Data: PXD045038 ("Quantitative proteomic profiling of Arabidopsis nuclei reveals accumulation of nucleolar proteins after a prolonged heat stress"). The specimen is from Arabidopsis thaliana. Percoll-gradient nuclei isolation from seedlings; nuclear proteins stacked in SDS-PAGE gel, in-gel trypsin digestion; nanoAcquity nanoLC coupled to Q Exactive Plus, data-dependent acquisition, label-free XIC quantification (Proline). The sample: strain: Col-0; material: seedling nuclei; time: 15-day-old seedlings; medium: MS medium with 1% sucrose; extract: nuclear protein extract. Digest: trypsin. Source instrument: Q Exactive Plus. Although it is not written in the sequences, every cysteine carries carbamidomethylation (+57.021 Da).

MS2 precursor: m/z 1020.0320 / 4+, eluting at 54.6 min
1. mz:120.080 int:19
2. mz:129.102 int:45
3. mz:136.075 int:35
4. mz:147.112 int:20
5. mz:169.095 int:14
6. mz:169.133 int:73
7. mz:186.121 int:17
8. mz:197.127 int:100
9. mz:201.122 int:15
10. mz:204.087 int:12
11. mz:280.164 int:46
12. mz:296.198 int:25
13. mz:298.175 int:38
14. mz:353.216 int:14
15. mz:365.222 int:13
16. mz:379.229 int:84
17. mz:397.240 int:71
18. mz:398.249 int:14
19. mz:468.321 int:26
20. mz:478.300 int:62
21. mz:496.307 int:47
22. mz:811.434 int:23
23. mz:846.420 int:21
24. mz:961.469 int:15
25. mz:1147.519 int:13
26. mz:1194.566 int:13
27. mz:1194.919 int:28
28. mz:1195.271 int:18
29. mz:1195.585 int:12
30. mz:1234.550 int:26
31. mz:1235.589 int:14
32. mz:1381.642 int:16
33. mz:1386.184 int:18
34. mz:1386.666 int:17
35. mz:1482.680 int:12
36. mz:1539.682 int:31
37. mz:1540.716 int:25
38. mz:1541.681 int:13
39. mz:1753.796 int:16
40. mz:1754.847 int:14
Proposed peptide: VPVTVPAPVSSSGKPVSSSALNYVTLGTFSWDQDNDKVK - 0.90
Elemental formula: C182H286N46O60 | Theoretical neutral mass: 4076.0742 Da | Bond coverage: 14 of 38 | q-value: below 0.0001 | Protein: Calcyclin-binding protein (At1g30070, F4I4Q9) | Residues: 51-89 | Measured neutral mass: 4076.099 Da | Stretches of unproven order: V1-P2, P6-K14, P15-V24, T25-L26, Q33-V38
Assignments: immonium F 120.08, y1-H2O 129.10, immonium Y 136.08, y1 147.11, int PA 169.10, a2 169.13, int GK 186.12, b2 197.13, int VT 201.12, int PVT-H2O 280.16, b3 296.20, int PVT 298.18, b4-H2O 379.23, b4 397.24, b5-H2O 478.30, b5 496.31, y7 846.42, y8 961.47, y9 1147.52, y34^3 1194.57, y10 1234.55, y22-H2O^2 1235.59, y11 1381.64, y25^2 1386.18, y12 1482.68, y13 1539.68, y15 1753.80